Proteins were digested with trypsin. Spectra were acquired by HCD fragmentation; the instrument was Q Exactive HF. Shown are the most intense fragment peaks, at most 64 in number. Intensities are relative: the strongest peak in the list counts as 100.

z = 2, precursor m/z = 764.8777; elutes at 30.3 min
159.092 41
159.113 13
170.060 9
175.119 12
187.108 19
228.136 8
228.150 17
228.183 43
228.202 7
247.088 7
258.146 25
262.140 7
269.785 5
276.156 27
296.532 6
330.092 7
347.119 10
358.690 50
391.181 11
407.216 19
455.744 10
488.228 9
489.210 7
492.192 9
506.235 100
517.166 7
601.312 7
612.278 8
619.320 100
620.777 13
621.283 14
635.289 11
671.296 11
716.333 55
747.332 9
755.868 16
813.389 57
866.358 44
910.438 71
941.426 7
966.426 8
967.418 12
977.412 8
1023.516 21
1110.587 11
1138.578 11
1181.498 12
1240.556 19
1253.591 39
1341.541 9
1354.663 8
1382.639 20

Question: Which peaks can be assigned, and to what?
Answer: y2 = 276.156; y3 = 391.181; y6 = 716.333; y7 = 813.389; y8 = 910.438; y9 = 1023.516; b4 = 506.235; b5 = 619.320; b6²⁺ = 358.690; b7²⁺ = 407.216; b8²⁺ = 455.744; b10 = 1138.578; b11 = 1253.591; b12 = 1382.639; y2-H2O = 258.146; b4-H2O = 488.228; b4-NH3 = 489.210; b5-H2O = 601.312; prec-H2O²⁺ = 755.868; internal-PPPPMD = 635.289

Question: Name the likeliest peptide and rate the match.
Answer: RSFDIPPPPMDEK 0.99

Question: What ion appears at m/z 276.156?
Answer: Identity of m/z 276.156: y2 - the last 2 residues (EK), charge 1+.